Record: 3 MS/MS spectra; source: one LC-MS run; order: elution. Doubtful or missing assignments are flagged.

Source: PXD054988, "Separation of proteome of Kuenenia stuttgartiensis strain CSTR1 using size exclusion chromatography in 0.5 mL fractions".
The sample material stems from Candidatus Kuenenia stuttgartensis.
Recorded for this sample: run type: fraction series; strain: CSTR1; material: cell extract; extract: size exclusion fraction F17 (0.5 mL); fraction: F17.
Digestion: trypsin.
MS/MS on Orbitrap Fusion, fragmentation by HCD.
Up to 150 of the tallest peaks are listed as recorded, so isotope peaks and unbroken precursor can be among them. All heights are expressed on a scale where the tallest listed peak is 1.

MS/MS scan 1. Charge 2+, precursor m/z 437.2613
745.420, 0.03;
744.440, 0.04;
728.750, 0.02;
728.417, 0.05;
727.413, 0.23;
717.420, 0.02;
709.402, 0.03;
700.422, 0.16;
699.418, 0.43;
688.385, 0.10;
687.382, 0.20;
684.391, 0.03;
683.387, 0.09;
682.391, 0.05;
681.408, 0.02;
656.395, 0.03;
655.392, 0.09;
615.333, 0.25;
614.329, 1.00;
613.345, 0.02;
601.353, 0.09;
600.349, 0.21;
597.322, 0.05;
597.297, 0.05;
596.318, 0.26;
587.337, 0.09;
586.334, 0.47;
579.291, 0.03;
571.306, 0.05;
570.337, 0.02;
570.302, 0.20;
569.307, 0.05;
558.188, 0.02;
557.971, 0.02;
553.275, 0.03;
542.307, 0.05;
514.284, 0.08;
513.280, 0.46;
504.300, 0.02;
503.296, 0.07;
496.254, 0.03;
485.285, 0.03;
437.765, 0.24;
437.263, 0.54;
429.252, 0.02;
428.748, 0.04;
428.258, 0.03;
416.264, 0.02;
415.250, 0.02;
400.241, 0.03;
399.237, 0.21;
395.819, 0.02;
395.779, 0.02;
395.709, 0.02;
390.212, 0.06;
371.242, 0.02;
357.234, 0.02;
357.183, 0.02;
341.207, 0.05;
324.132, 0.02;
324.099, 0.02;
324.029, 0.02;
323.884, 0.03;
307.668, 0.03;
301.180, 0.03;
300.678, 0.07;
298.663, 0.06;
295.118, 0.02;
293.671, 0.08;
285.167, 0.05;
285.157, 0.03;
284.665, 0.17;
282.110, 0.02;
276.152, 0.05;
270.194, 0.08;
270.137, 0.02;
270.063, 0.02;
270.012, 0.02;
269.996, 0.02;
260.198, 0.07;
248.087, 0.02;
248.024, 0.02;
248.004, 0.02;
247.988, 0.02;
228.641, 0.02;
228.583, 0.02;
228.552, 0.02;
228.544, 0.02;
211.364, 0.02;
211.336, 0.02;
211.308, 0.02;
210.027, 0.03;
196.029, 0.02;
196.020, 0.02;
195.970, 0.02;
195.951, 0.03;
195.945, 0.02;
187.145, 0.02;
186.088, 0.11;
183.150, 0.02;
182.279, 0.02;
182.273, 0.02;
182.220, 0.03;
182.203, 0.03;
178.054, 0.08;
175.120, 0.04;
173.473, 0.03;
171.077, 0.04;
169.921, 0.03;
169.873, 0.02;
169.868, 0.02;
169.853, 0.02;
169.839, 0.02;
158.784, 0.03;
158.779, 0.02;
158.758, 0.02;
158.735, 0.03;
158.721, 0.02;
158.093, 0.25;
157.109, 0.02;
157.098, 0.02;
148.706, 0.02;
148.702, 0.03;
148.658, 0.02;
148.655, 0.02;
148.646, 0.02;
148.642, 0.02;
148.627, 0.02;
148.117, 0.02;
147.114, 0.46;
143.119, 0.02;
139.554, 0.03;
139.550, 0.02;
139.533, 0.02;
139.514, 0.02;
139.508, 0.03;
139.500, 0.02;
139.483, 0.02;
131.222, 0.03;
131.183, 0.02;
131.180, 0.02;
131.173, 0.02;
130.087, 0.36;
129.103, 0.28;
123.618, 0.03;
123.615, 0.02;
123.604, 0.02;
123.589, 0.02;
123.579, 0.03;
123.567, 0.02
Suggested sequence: RLENTIK
ID confidence: tentative
Next best: none
Neutral mass: 872.508 Da
Peak assignments:
129.103,y1-18
130.087,y1-17
147.114,y1
148.117,y1 isotope
260.198,y2
270.194,b2
298.663,b5-18(2+)
307.668,b5(2+)
371.242,a3
399.237,b3
400.241,b3 isotope
428.258,prec-18(2+)
428.748,prec-17(2+)
429.252,prec-17(2+) isotope
437.263,prec(2+)
437.765,prec(2+) isotope
485.285,a4
496.254,b4-17
513.280,b4
514.284,b4 isotope
586.334,a5
587.337,a5 isotope
596.318,b5-18
597.297,b5-17
597.322,b5-18 isotope
614.329,b5
615.333,b5 isotope
699.418,a6
700.422,a6 isotope
709.402,b6-18
717.420,y6
727.413,b6
728.417,b6 isotope

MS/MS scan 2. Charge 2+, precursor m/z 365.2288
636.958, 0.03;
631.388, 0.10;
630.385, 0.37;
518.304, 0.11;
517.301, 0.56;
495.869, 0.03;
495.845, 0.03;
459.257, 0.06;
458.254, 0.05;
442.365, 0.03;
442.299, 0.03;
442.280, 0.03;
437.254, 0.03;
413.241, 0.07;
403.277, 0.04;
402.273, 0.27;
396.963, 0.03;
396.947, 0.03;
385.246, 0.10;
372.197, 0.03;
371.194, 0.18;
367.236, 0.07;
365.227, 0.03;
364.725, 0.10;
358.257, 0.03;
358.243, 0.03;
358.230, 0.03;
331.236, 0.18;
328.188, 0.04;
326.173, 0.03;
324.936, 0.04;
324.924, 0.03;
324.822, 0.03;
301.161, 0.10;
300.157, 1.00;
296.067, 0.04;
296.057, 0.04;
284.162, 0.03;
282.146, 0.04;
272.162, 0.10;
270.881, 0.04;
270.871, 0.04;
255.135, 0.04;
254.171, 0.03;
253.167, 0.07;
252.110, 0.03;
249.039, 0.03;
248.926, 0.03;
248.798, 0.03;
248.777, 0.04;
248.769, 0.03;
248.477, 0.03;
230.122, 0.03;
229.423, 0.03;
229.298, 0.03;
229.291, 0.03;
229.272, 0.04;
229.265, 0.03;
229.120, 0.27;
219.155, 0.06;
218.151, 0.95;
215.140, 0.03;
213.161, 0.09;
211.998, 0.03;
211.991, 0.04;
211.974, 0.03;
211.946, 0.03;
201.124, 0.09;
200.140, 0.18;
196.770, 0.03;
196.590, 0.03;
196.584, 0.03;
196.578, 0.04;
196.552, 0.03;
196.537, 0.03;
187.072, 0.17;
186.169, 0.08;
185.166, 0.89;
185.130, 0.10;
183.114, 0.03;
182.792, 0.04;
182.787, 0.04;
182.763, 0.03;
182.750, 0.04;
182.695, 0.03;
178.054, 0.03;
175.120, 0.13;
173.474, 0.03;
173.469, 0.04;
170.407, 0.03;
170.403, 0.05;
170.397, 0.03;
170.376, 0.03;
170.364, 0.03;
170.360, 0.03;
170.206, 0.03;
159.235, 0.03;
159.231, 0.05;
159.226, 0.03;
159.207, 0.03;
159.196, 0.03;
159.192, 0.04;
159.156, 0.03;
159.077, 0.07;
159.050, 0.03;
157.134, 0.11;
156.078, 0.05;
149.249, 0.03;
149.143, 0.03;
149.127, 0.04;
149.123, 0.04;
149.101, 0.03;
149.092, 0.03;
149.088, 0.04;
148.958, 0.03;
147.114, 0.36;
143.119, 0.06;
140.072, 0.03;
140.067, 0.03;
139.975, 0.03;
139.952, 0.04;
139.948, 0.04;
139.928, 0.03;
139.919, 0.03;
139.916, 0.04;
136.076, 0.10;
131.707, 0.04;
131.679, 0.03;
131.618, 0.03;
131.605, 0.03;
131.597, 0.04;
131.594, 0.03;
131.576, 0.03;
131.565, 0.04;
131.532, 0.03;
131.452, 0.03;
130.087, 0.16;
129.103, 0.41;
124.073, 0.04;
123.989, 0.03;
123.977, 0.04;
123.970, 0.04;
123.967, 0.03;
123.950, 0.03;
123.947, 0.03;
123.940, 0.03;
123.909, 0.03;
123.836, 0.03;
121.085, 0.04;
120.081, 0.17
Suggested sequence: VLDAIAK
ID confidence: fairly confident
Next best: none
Mods: none; Backbone bonds with an ion: 6 of 6; Neutral mass: 728.443 Da
Peak assignments:
129.103,y1-18
130.087,y1-17
147.114,y1
157.134,AI-28 internal
159.077,DA-28 internal
185.130,AI internal
185.166,a2
186.169,a2 isotope
187.072,DA internal
200.140,y2-18
201.124,y2-17
213.161,b2
218.151,y2
219.155,y2 isotope
229.120,LD internal
300.157,LDA internal
301.161,LDA internal isotope
328.188,b3
331.236,y3
371.194,DAIA internal
372.197,DAIA internal isotope
385.246,y4-17
402.273,y4
403.277,y4 isotope
413.241,LDAI internal
517.301,y5
518.304,y5 isotope
630.385,y6
631.388,y6 isotope

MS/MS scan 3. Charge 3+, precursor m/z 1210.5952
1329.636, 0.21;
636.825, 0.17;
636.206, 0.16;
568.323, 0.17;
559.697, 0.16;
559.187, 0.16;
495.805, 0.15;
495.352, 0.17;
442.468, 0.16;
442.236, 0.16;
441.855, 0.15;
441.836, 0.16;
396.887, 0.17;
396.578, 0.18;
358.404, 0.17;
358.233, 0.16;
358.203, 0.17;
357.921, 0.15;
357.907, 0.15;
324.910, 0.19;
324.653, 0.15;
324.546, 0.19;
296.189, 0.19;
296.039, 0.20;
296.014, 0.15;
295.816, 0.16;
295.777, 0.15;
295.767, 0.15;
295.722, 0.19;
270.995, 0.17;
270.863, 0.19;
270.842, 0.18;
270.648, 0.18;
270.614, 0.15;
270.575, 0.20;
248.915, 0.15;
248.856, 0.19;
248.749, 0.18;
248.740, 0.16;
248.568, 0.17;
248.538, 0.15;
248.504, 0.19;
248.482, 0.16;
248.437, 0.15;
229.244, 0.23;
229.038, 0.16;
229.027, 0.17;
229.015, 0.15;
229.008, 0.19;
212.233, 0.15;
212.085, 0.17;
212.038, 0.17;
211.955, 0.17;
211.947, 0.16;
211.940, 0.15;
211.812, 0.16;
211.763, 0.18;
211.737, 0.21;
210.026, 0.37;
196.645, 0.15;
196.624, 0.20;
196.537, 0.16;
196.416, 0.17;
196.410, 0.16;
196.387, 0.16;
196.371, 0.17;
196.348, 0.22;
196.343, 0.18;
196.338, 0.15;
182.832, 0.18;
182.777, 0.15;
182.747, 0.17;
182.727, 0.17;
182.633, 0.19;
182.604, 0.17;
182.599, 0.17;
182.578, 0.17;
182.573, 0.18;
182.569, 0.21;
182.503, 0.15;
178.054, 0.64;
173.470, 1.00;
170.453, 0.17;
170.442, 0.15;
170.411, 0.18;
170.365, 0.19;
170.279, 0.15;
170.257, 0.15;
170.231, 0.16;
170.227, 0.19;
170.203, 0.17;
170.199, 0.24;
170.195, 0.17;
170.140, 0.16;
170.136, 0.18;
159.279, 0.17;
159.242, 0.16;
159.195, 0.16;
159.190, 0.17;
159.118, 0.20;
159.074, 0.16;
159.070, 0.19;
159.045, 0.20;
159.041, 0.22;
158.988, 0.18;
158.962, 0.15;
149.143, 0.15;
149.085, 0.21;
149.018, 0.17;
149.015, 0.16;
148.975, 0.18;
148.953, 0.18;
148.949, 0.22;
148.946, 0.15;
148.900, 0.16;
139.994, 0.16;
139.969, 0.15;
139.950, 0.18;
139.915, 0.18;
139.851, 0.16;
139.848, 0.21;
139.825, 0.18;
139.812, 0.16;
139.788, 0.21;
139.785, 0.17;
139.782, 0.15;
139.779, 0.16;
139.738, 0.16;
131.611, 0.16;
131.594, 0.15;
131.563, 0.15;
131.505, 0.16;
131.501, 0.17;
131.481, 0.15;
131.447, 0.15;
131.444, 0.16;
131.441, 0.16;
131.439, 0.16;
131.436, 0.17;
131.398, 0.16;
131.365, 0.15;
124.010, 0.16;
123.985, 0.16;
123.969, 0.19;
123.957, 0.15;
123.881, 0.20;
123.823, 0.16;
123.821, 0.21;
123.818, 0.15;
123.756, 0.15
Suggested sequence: no confident match
Neutral mass: 3628.764 Da